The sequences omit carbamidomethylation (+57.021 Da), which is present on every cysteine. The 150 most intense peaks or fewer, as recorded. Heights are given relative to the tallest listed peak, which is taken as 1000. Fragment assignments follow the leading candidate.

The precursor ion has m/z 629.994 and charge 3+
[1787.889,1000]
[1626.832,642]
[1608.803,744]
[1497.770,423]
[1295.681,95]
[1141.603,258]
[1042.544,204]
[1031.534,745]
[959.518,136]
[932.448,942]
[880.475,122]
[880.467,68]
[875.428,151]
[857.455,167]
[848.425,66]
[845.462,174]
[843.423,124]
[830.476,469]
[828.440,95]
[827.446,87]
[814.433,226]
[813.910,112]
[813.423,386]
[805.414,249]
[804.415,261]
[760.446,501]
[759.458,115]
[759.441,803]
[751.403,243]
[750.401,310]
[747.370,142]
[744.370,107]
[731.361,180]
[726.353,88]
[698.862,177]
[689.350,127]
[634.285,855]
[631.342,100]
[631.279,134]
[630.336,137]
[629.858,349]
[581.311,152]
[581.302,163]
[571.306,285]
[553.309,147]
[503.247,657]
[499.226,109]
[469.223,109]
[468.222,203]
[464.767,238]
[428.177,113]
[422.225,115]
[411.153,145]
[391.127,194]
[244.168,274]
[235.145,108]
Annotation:
- y2 +PK, 244.168
- y5 +GSD, 503.247
- y6 +M, 634.285
- y7 +I, 747.370
- y9 +GA, 875.428
- y10 +G, 932.448
- y13 +HLL, 1295.681
- y14^2 +T, 698.862
- y15 +T, 1497.770
- y16^2 +Q, 813.423
- b7, 843.423
- b7^2, 422.225
- b11, 1141.603
- b11^2, 571.306
- y16-NH3, 1608.803
- y16-H2O^2, 804.415
- b16-H2O^2, 813.910
- a2, 235.145
- int(MGSD), 391.127
- int(QTTH), 468.222
- int(QTTH)+i, 469.223
Peptide: VYQTTHLLGGAIMGSDPK 0.99
Modifications: none | Molecular formula: C83H134N22O26S | Theoretical neutral mass: 1886.9560 Da | Explained intensity: 43% | Backbone bonds with an ion: 11 of 17 | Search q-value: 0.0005 | Neutral mass: 1886.960 Da

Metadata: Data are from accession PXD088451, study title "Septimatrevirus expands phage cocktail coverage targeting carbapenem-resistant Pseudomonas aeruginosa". Digested with trypsin. Data acquired on timsTOF HT.